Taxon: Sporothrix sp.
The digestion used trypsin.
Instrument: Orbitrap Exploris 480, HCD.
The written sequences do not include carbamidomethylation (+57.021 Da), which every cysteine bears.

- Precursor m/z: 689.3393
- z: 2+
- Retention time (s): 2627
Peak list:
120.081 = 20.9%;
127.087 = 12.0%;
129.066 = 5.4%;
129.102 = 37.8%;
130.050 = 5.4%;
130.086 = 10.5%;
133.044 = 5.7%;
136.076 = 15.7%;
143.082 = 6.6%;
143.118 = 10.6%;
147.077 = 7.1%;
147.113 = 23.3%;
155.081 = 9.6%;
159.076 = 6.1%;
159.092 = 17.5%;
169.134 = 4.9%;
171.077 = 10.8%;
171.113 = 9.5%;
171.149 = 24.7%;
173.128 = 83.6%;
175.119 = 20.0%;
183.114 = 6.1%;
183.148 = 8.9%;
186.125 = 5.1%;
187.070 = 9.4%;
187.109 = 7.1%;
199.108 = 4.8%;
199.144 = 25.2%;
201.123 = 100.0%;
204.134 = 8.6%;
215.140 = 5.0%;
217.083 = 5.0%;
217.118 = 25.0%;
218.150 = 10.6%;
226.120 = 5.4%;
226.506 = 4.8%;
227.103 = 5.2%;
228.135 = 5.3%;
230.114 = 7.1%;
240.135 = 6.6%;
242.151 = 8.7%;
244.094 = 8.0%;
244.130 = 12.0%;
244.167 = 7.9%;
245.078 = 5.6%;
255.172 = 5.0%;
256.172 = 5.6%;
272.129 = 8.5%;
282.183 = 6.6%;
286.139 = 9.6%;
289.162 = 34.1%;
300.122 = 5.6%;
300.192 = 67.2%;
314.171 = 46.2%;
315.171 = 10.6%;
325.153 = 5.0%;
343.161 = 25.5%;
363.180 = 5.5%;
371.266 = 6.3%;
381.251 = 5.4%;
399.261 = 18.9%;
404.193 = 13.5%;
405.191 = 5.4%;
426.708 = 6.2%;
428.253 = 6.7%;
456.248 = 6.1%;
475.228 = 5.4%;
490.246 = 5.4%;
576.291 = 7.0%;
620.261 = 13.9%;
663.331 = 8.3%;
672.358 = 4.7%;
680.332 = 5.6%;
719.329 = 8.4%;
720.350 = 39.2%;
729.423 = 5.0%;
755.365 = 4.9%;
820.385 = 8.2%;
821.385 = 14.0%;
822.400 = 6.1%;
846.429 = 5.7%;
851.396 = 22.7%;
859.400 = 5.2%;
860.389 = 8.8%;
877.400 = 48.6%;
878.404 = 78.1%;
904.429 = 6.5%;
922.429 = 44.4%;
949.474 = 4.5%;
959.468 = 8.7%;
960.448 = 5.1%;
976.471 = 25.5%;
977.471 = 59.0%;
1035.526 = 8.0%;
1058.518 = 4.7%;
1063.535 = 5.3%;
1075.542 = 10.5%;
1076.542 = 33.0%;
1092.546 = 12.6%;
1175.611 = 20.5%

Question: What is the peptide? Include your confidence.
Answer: ADVGIAMGSGSDVAK
Assignment confidence: confident, 99%

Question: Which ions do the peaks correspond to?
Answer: 129.102 -> y(1)-H2O; 130.086 -> y(1)-NH3; 147.113 -> y(1); 159.076 -> a(2); 187.070 -> b(2); 201.123 -> y(2)-NH3; 218.150 -> y(2); 242.151 -> internal-GIA; 286.139 -> b(3); 300.192 -> y(3)-NH3; 325.153 -> b(4)-H2O; 343.161 -> b(4); 428.253 -> a(5); 456.248 -> b(5); 576.291 -> y(6); 663.331 -> y(7); 680.332 -> precursor-H2O²⁺; 720.350 -> y(8); 851.396 -> y(9); 859.400 -> b(10); 904.429 -> y(10)-H2O; 922.429 -> y(10); 1035.526 -> y(11); 1092.546 -> y(12)
Likely also present: TVVVVGTVTDDNR, 2+, precursor 687.86. Ions: 175.119 -> y(1); 289.162 -> y(2); 399.261 -> b(4); 620.261 -> y(5); 719.329 -> y(6); 820.385 -> y(7); 877.400 -> y(8); 976.471 -> y(9); 1075.542 -> y(10)